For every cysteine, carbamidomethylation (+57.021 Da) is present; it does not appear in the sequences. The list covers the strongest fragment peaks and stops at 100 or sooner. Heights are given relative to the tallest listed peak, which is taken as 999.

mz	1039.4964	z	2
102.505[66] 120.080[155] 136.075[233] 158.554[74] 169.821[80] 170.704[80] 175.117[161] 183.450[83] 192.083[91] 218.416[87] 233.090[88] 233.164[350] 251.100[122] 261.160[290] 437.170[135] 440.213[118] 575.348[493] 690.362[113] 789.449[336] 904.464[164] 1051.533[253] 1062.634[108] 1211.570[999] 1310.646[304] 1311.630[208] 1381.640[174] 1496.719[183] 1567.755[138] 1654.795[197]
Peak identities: 175.117 y1 +R | 575.348 y5 | 789.449 y7 +VD | 904.464 y8 +D | 1051.533 y9 +F | 1211.570 y10 +C | 1310.646 y11 +V | 1496.719 y13 +DA | 1567.755 y14 +A | 1654.795 y15 +S | 261.160 b2 +LF | 233.164 a2 | 233.090 int. YS-H2O | 251.100 int. YS | 437.170 int. YSAD | 120.080 immonium F | 136.075 immonium Y
Best candidate: LFYSADAVCFDVDSTVIR (99%)
Modifications: only the fixed ones | Error: -2.1 ppm | Intensity explained: 78% | Cleavages seen: 11 of 17 | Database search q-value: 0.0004 | Precursor neutral mass: 2076.978 Da | Order not fixed by the main ion series: L1-F2, D6-A7, V12-D13, S14-I17

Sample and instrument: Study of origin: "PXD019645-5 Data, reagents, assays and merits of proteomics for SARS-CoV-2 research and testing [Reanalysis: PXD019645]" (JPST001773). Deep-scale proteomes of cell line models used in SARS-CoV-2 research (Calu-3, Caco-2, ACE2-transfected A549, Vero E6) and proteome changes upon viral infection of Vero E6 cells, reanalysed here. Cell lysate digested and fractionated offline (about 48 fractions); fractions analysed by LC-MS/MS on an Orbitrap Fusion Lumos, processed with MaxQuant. Enzyme: trypsin. Acquired on Orbitrap Fusion Lumos.